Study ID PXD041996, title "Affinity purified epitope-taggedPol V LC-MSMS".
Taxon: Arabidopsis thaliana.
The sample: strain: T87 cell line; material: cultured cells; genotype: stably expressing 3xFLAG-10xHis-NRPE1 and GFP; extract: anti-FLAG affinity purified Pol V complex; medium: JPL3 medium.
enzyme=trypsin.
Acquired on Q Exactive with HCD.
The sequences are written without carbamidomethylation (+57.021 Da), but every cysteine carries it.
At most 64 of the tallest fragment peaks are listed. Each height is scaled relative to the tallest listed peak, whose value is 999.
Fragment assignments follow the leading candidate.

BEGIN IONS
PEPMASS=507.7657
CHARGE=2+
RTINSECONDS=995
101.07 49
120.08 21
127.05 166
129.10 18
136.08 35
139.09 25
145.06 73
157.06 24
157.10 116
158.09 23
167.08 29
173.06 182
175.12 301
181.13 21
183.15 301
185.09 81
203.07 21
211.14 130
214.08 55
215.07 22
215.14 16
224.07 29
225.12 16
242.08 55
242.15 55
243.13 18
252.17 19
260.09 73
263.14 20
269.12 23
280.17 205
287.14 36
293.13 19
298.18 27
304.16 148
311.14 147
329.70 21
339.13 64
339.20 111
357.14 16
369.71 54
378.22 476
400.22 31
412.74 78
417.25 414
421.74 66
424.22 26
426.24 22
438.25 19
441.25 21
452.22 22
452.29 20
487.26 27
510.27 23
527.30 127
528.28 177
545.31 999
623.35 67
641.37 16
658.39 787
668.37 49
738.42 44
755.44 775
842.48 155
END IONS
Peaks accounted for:
175.12: y1
304.16: y2
417.25: y3
545.31: y4
658.39: y5
329.70: y5^2
755.44: y6
378.22: y6^2
842.48: y7
421.74: y7^2
173.06: b2
260.09: b3
357.14: b4
158.09: y1-NH3
287.14: y2-NH3
400.22: y3-NH3
527.30: y4-H2O
528.28: y4-NH3
641.37: y5-NH3
738.42: y6-NH3
369.71: y6-NH3^2
412.74: y7-H2O^2
242.08: b3-H2O
339.13: b4-H2O
452.22: b5-H2O
145.06: a2
157.10: SP-CO internal
167.08: SP-H2O internal
183.15: PL-CO internal
185.09: SP internal
203.07: DS internal
211.14: PL internal
215.14: LE-CO internal
225.12: LE-H2O internal
242.15: LQ internal
243.13: LE internal
280.17: SPL-H2O internal
298.18: SPL internal
339.20: PLQ internal
426.24: SPLQ internal
452.29: PLQL internal
101.07: imm. Q
Rank 1: GDSPLQLER
Conf.: near certain, 99%
Runners-up: none
Molecular formula: C42H71N13O16
Theoretical neutral mass: 1013.5142 Da
Share of listed intensity explained: 88%
Cleavages seen: 7 of 8
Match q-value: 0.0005
Termini: one end was not made by the enzyme